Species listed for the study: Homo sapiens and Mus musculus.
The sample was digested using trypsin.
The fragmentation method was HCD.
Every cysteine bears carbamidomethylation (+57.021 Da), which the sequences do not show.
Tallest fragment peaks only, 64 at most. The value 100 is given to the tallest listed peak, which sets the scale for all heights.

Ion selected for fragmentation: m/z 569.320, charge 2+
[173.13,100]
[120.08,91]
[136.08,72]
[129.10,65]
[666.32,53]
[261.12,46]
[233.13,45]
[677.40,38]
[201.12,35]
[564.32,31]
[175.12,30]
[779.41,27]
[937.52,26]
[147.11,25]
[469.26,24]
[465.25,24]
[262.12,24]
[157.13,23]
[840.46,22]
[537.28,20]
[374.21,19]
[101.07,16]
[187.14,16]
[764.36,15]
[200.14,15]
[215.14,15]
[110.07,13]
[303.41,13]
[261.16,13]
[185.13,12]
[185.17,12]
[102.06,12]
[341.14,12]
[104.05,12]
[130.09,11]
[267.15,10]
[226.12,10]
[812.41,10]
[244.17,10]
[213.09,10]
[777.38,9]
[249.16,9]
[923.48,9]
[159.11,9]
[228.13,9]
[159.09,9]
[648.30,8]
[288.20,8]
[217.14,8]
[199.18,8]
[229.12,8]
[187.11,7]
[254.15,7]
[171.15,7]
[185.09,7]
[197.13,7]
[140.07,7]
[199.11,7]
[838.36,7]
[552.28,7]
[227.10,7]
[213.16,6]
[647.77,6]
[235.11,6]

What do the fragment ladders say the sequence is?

Precursor at m/z 569.320 and 2+, hence neutral mass 1136.625 Da.

y ladder, starting at 19.018 for water plus a proton, read from the C-terminus:
y1 147.11: +128.09 = K
y2 261.16: +114.05 = N
y4 465.25: +204.09 = a gap that may be F + G (this step gives no order)
y5 564.32: +99.07 = V
y6 677.40: +113.08 = L/I
y7 840.46: +163.06 = Y
y8 937.52: +97.06 = P
From the final y ion to the whole peptide (MH+): 200.11 = a gap that may be L/I + S, or T + V (this step gives no order)

That gives (200.11 Da)PYLV(204.09 Da)NK; these steps do not settle the rest. L = Leu or Ile.

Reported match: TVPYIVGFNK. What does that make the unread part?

TV accounts for the 200.11 gap (calc. 200.116).
GF accounts for the 204.09 gap (calc. 204.090).
Total: 1136.623 Da calculated, 1136.625 Da from the precursor.

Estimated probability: 99%
Labelled peaks:
173.13  a2
120.08  imm F
136.08  imm Y
129.10  y1-H2O
261.12  int PY
233.13  int PY-CO
677.40  y6
201.12  b2
564.32  y5
937.52  y8
147.11  y1
469.26  y8++
465.25  y4
262.12  int FN
840.46  y7
374.21  int PYI
261.16  y2
185.17  int IV-CO
130.09  y1-NH3
197.13  int VP
213.16  int IV